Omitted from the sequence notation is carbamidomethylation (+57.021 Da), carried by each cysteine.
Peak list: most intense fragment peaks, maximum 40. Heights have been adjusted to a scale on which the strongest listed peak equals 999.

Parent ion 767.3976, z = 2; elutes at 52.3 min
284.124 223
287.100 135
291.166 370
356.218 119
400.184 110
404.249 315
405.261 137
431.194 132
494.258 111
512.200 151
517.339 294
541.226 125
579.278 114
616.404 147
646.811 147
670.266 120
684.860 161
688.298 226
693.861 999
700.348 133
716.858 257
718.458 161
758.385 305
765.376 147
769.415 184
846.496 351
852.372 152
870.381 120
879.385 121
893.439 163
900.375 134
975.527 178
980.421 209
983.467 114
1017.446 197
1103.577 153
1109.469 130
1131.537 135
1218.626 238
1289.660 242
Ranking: unassigned

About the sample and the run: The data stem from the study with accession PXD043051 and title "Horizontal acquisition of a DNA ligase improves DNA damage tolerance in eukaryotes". Organism(s): Adineta vaga. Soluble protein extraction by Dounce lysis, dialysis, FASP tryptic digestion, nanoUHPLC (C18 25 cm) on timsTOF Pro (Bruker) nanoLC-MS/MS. Conditions of this sample: material: whole animal soluble protein extract. The protease here was trypsin. Run on timsTOF Pro.